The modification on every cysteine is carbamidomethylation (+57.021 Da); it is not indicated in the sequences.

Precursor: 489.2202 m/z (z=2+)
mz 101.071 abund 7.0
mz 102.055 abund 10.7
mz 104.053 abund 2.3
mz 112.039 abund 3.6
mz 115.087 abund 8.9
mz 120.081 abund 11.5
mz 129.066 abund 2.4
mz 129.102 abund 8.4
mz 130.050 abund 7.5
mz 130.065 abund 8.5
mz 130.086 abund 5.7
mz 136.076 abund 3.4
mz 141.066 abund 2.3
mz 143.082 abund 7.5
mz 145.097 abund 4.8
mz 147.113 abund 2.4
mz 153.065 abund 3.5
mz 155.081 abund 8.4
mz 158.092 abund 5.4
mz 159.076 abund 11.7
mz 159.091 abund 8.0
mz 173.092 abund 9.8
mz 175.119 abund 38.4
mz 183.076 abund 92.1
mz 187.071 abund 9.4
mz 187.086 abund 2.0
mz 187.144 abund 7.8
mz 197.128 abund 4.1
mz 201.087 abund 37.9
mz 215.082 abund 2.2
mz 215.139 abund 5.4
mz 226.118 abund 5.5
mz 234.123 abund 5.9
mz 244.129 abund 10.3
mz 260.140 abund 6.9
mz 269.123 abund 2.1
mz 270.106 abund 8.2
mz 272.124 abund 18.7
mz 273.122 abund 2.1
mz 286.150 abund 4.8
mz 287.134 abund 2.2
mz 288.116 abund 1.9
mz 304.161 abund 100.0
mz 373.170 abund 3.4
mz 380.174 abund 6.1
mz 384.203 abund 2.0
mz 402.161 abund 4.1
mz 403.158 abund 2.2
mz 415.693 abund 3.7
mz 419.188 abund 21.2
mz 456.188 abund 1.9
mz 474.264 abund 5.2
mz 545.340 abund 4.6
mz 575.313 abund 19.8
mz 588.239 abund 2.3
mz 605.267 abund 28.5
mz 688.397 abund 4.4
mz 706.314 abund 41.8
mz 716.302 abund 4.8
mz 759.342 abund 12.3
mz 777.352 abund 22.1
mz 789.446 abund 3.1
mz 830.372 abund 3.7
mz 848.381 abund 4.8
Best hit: [Acetyl]-SAATWDER - 99%
Modified residues: acetylation on the N-terminus | Elemental formula: C41H60N12O16 | Calculated monoisotopic mass: 976.4250 Da | Error: +0.8 ppm | Explained intensity: 73% | Organism: Homo sapiens | Residues whose order the peaks leave open: none
What each peak is: y2 304.16 | b2-H2O 183.08 | y5 706.31 | y1 175.12 | b2 201.09 | y4 605.27 | y6 777.35 | y3 419.19 | b3 272.12 | y6-H2O 759.34 | a1 102.06 | a3 244.13 | a2 173.09 | internal AA-CO 115.09 | W immonium 159.09 | b1 130.05 | internal AA 143.08 | y6-H2O^2+ 380.17 | y1-NH3 158.09 | y7 848.38 | y2-H2O 286.15 | y3-NH3 402.16 | y7-H2O^2+ 415.69 | y7-H2O 830.37 | b4 373.17 | y4-NH3 588.24 | internal TWD 403.16 | y2-NH3 287.13

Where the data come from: Derived from Homo sapiens. Recorded for this sample: run type: fraction series; material: post-mortem brain tissue; clinical group: dementia; fraction: ERLIC fraction 13. Protease for the digest: trypsin. Acquired with HCD fragmentation.